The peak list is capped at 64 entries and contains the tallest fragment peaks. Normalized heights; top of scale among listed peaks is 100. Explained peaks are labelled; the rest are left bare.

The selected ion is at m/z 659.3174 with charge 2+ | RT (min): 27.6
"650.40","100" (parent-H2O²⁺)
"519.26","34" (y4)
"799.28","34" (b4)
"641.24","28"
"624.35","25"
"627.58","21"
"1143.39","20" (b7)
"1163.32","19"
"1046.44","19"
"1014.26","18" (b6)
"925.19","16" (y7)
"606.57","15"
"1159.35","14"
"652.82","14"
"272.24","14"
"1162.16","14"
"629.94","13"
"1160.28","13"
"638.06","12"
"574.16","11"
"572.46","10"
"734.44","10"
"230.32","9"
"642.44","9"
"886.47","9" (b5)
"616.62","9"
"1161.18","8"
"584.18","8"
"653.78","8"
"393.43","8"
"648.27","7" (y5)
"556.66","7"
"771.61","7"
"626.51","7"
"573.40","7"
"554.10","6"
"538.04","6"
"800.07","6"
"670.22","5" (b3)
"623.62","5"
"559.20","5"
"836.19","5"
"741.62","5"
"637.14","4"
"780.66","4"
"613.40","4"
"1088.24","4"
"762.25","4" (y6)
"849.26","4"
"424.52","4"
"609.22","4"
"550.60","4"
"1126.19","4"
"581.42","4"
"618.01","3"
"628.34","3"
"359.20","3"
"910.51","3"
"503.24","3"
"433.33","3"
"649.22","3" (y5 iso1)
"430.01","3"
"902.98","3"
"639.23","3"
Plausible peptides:
  (+229.16)-YYNESQER (0.99)
Modified residues: a TMT 6/10/11-plex tag on the N-terminus; Explained intensity: 36%; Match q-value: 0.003; Species: Mus musculus

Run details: Species sampled: Mus musculus. Enzyme used for proteolysis: trypsin. The technique used to fragment the peptides was CID. The fragment scans are low resolution (about ±0.5 m/z).